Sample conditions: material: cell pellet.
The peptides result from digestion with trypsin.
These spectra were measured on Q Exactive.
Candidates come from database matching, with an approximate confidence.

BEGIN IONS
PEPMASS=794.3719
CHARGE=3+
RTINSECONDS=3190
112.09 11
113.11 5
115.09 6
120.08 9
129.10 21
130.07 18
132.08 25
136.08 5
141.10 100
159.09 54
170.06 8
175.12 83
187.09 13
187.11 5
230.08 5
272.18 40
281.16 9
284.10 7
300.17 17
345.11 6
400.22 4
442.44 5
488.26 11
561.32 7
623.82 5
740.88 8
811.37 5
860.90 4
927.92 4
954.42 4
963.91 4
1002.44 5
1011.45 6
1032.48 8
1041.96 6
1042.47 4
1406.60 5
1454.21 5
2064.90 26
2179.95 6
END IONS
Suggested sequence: LWNDDVNYDRDWIDETRR
Estimated confidence: 0.90
Mods: none | Precursor error: +4.5 ppm | Matched intensity: 51% | Backbone bonds with an ion: 5 of 17 | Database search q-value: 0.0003 | Source protein: FprA family A-type flavoprotein (FUT82_13570, A0A0B7GWN0) | Precursor neutral mass: 2380.094 Da
Annotation: imm. R-17 (112.09) | imm. Y (136.08) | imm. W (159.09) | y1 (175.12) | internal ND (230.08) | a2 (272.18) | y4^2 (281.16) | b2 (300.17) | internal NDD (345.11) | y7^2 (488.26) | y4 (561.32) | y9^2 (623.82) | y12-17^2 (811.37) | y13-17^2 (860.90) | b8-18 (1002.44) | b11 (1406.60) | y16-17 (2064.90)